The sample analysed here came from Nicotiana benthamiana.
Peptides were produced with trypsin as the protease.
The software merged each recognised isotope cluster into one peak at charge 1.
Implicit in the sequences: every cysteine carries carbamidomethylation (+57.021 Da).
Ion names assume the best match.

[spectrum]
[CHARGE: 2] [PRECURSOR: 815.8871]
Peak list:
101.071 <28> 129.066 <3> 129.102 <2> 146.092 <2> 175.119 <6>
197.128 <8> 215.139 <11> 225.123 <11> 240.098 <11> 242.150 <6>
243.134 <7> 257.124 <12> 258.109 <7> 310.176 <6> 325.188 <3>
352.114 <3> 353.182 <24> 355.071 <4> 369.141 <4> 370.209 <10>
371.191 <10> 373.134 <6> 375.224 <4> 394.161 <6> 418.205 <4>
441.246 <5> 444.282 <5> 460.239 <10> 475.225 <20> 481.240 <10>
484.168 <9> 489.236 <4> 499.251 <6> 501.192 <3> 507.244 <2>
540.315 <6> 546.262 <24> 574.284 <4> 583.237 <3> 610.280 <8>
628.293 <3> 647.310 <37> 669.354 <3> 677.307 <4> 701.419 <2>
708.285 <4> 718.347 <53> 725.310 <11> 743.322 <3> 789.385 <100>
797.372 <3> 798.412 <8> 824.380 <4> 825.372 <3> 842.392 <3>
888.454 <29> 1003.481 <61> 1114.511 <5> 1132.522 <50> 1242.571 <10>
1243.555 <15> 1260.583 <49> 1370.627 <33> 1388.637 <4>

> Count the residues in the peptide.
A total of 16 residues.

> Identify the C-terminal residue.
The residue is arginine (R).

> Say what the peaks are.
* 175.119 = y1 +R
* 418.205 = y4 +GGE
* 475.225 = y5 +G
* 546.262 = y6 +A
* 647.310 = y7 +T
* 718.347 = y8 +A
* 789.385 = y9 +A
* 888.454 = y10 +V
* 1003.481 = y11 +D
* 1132.522 = y12 +E
* 1260.583 = y13 +Q
* 1388.637 = y14 +Q
* 243.134 = b2 +EL
* 371.191 = b3 +Q
* 499.251 = b4 +Q
* 628.293 = b5 +E
* 743.322 = b6 +D
* 842.392 = b7 +V
* 1114.511 = y12-H2O
* 1242.571 = y13-H2O
* 1243.555 = y13-NH3
* 1370.627 = y14-H2O
* 225.123 = b2-H2O
* 353.182 = b3-H2O
* 481.240 = b4-H2O
* 610.280 = b5-H2O
* 725.310 = b6-H2O
* 824.380 = b7-H2O
* 215.139 = a2
* 129.066 = internal AG
* 240.098 = internal QE-H2O
* 242.150 = internal LQ
* 257.124 = internal QQ
* 258.109 = internal QE
* 370.209 = internal LQQ
* 373.134 = internal QED
* 501.192 = internal QQED
* 101.071 = immonium Q

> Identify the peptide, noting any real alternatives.
ELQQEDVAATAGGGER
Estimated confidence: secure

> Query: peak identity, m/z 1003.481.
The signal at m/z 1003.481 is annotated y11: the last 11 residues (DVAATAGGGER), charge 1+.

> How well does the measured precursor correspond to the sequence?
Referenced to the computed m/z of 815.8870, the error is +0.1 ppm.